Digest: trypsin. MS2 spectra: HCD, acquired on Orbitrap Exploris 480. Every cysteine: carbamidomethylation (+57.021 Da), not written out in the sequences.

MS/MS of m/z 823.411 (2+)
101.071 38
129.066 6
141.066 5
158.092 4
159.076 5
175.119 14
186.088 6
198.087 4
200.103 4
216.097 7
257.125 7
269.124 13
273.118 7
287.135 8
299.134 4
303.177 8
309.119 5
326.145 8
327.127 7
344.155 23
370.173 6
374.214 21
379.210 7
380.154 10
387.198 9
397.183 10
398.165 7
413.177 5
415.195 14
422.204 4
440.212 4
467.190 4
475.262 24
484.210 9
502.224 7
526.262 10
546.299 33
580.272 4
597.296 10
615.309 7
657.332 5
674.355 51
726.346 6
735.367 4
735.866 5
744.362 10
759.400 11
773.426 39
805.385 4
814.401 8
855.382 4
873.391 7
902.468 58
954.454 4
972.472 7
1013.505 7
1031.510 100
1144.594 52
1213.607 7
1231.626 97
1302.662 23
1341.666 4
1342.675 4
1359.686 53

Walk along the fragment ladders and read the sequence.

For the precursor at m/z 823.411 in charge state 2+, the neutral mass is 1644.807 Da.

The y series goes from the C-terminus, and its starting value is water plus a proton (19.018):
y1 175.119: +156.101 = R
y2 303.177: +128.058 = Q
y3 374.214: +71.037 = A
y4 475.262: +101.048 = T
y5 546.299: +71.037 = A
y6 674.355: +128.056 = Q
y7 773.426: +99.071 = V
y8 902.468: +129.042 = E
y9 1031.510: +129.042 = E
y10 1144.594: +113.084 = L/I
y11 1231.626: +87.032 = S
y12 1302.662: +71.036 = A
y13 1359.686: +57.024 = G
Last y ion to MH+: 286.13 = an unresolved gap

From the N-terminus, the b series, with one proton (1.007) as its origin:
b2 159.076: +158.069 = a mass that would fit A + S, or G + T
b3 287.135: +128.059 = Q
b4 344.155: +57.020 = G
b5 415.195: +71.040 = A
b6 502.224: +87.029 = S
b7 615.309: +113.085 = L/I
b9 873.391: +258.082 = perhaps E + E

Putting the steps together: (158.069 Da)QGASLEEVQATAQR. This is not a full sequence. L is written for L/I.

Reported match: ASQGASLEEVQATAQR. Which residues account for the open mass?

AS accounts for the 158.069 gap (calc. 158.069).
Total: 1644.807 Da calculated, 1644.807 Da from the precursor.

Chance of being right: 0.99
Fragment matches:
ion	m/z
y9	1031.51
y11	1231.63
y8	902.47
y13	1359.69
y10	1144.59
y6	674.36
y7	773.43
immonium Q	101.07
y5	546.30
y4	475.26
b4	344.16
y12	1302.66
y3	374.21
b5	415.20
y1	175.12
b3-H2O	269.12
b5-H2O	397.18
b7-H2O	597.30
a5	387.20
b6-H2O	484.21
b3	287.14
b4-H2O	326.15
y2	303.18
prec-H2O²⁺	814.40
internal-SQ	216.10
b9	873.39
y11-H2O	1213.61
y9-H2O	1013.51
internal-QGA	257.13
b4-NH3	327.13
internal-SQG	273.12
b6	502.22
b5-NH3	398.17
b7	615.31
b8-H2O	726.35
internal-GA	129.07
internal-QG	186.09
y6-NH3	657.33
b2-H2O	141.07
y14-NH3²⁺	735.87
b2	159.08
y14-H2O²⁺	735.37
b10-H2O	954.45
y13-H2O isotope	1342.68
y1-NH3	158.09
internal-QA	200.10
y13-H2O	1341.67
internal-SQ-H2O	198.09
b9-H2O	855.38